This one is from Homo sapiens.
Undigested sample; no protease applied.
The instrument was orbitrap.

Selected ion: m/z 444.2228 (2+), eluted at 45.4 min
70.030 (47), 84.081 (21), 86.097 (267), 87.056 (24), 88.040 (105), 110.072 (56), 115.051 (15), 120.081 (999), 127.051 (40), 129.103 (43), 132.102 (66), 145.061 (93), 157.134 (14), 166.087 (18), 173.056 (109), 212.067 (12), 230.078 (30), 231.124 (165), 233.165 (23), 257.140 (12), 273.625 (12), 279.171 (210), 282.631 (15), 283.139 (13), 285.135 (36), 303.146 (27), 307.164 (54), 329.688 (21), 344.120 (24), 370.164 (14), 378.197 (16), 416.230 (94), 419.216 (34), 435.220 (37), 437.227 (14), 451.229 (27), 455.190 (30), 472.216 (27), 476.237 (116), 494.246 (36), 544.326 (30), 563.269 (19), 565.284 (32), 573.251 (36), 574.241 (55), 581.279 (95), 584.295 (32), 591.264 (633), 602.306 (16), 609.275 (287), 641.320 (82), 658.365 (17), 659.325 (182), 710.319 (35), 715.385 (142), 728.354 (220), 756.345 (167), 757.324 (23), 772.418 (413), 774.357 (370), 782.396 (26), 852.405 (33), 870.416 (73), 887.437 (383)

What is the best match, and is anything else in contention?
DGGNKHFL
Reliability: secure

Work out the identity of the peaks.
y1	132.102
y2	279.171
y3	416.230
y4	544.326
y5	658.365
y5^2	329.688
y6	715.385
y7	772.418
b2	173.056
b3	230.078
b4	344.120
b5	472.216
b6	609.275
b7	756.345
y7-NH3^2	378.197
b3-H2O	212.067
b5-NH3	455.190
b6-H2O	591.264
b7-NH3^2	370.164
a1	88.040
a2	145.061
a6	581.279
a7	728.354
precursor-H2O^2	435.220
precursor	887.437
int GG	115.051
int HF-CO	257.140
int HF	285.135
int GNKH	437.227
immonium K-NH3	84.081
immonium L/I	86.097
immonium N	87.056
immonium H	110.072
immonium F	120.081

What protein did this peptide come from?
Melanocyte protein PMEL (PMEL, P40967), residues 226 to 233.

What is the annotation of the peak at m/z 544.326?
The peak at m/z 544.326 comes from y4, that is, the last 4 residues (KHFL), charge 1+.

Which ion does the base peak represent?
m/z 120.081, ion immonium F, the immonium ion of phenylalanine.

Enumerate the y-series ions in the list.
y1, y2, y3, y4, y5, y6 and y7.